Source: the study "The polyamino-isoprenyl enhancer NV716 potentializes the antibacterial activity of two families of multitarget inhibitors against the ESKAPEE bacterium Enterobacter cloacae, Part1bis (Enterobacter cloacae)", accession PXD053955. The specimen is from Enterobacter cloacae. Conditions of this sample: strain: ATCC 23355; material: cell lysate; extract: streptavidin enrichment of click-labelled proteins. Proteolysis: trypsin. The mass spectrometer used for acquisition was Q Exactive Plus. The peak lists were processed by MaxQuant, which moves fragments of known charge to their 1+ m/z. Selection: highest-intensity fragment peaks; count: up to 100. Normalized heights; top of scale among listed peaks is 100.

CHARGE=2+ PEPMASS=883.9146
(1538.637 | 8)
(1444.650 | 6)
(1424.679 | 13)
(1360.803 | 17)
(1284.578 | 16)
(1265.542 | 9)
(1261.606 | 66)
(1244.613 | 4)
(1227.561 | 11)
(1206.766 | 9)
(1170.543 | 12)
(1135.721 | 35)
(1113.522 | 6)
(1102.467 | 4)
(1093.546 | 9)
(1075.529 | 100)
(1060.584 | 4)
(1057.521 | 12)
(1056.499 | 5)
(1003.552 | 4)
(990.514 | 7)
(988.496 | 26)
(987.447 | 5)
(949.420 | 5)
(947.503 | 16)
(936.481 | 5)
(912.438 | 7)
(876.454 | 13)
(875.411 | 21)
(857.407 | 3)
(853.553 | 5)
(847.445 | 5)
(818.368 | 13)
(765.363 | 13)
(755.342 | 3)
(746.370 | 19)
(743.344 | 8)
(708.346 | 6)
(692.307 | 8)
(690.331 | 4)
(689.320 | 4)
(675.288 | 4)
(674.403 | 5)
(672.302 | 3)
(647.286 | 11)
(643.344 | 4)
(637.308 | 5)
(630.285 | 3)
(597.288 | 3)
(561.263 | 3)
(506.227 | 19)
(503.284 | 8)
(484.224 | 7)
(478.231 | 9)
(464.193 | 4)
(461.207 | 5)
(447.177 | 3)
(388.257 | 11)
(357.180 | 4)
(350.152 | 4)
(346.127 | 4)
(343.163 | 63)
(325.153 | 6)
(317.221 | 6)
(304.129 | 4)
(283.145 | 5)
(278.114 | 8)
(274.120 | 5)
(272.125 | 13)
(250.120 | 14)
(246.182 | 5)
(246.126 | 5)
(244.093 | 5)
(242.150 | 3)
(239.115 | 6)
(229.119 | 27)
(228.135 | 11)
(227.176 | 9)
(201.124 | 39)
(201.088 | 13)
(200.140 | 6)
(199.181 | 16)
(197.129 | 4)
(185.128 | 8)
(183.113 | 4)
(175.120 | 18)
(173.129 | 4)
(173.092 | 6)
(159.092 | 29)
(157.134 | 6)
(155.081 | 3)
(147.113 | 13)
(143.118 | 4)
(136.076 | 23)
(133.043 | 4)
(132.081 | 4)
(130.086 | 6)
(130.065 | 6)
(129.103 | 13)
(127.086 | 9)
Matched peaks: 147.113 y1 +K; 246.182 y2 +V; 317.221 y3 +A; 388.257 y4 +A; 503.284 y5 +D; 746.370 y7 +NE; 875.411 y8 +E; 988.496 y9 +L; 1075.529 y10 +S; 1261.606 y11 +W; 1424.679 y12 +Y; 229.119 b2 +DL; 343.163 b3 +N; 506.227 b4 +Y; 692.307 b5 +W; 129.103 y1-H2O; 130.086 y1-NH3; 857.407 y8-H2O; 1057.521 y10-H2O; 325.153 b3-H2O; 201.124 a2; 478.231 a4; 200.140 int(LN-CO); 228.135 int(LN); 242.150 int(AAV); 244.093 int(EN); 246.126 int(WS-CO); 250.120 int(NY-CO); 274.120 int(WS); 278.114 int(NY); 350.152 int(YW); 357.180 int(LEN); 464.193 int(NYW); 136.076 imm Y; 159.092 imm W
Assignment: DLNYWSLENEDAAVK [99%]
Modified residues: none
Molecular formula: C78H115N19O28
Error: -0.7 ppm
Bond coverage: 12 of 14
Protein: Protein FdhE homolog (fdhE, A0A7H8UBK2)
Protein positions: 237-251
Species: Enterobacter cloacae
Observed mass: 1765.815 Da